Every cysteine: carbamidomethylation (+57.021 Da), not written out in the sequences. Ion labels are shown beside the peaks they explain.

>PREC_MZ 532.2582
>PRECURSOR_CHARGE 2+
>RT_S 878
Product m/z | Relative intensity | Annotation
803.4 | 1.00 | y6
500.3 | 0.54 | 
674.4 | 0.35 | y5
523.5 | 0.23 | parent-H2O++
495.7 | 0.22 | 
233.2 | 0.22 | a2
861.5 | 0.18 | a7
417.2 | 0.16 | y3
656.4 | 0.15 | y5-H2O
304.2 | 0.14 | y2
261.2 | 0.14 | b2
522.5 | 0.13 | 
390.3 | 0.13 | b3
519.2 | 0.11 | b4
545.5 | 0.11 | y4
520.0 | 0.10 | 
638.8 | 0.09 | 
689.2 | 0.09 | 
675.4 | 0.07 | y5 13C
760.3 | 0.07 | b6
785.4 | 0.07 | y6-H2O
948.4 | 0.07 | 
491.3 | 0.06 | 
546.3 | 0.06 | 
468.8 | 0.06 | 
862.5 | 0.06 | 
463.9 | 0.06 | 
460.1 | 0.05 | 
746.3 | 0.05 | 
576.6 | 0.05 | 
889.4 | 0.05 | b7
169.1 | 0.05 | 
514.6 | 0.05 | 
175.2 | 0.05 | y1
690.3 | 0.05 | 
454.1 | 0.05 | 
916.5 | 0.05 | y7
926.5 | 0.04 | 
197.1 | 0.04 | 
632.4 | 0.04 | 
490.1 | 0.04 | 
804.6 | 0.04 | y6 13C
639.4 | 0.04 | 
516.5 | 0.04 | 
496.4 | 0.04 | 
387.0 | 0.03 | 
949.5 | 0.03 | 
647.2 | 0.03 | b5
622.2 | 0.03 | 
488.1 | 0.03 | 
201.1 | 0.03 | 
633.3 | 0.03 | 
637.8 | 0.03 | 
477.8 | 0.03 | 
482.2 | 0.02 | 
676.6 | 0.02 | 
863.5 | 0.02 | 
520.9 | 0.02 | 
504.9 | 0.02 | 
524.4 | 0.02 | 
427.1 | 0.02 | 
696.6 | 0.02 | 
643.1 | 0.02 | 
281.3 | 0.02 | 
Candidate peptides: {"M(+15.99)IEEQIER": "very high, 99%"}
Modified residues: oxidation on M1; Elemental formula: C43H74N12O17S; Calculated monoisotopic mass: 1062.5016 Da; Share of listed intensity explained: 56%; Bond coverage: 7 of 7; Order taken from the database: none

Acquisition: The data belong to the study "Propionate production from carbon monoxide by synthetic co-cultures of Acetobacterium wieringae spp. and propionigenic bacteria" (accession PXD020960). The study's record names Acetobacterium wieringae and Anaerotignum neopropionicum DSM 3847. Cleavage enzyme: trypsin. Instrument = LTQ Orbitrap; fragmentation = CID. Fragments were measured at unit resolution, so match them within 0.5 m/z.